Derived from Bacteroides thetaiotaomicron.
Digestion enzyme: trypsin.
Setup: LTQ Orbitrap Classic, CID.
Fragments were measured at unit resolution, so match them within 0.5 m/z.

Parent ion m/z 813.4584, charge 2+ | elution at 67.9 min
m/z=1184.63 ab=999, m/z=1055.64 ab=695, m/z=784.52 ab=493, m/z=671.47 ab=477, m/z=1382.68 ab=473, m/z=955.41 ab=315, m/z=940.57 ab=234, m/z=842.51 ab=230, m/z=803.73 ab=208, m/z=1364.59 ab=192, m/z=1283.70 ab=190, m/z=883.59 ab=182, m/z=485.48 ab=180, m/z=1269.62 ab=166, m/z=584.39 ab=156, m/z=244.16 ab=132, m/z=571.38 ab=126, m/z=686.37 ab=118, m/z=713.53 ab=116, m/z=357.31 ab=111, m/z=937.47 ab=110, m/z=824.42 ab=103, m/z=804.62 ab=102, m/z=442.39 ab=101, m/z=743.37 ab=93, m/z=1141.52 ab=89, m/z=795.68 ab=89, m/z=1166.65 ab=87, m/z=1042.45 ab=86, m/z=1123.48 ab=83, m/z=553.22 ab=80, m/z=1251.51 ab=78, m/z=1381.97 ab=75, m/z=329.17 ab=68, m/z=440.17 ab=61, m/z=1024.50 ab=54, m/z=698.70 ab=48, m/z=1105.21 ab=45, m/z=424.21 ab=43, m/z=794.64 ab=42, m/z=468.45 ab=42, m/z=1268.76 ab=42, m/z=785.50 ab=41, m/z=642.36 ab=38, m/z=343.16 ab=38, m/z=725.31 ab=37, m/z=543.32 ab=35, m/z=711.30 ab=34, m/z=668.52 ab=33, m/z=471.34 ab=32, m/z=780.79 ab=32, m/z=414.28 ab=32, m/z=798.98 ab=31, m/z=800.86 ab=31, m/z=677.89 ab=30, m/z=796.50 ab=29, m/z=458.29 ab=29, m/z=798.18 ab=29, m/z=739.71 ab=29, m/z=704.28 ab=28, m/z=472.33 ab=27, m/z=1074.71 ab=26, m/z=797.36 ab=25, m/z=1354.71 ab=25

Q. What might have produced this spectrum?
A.
- INDAQELGSILALIR: fairly high, 90%

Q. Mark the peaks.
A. [(784.52, "b7"), (671.47, "b6"), (955.41, "y9"), (842.51, "y8"), (1283.70, "y12"), (937.47, "y9-H2O"), (824.42, "b8-NH3 or y8-H2O"), (1024.50, "b10-NH3"), (698.70, "y6"), (642.36, "y12++"), (343.16, "b3"), (414.28, "b4")]

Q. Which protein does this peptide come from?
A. Helix-turn-helix transcriptional regulator (GAO51_24490, A0A6I0MNT3), residues 72 to 86.

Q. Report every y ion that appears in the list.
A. y6, y8, y9 and y12.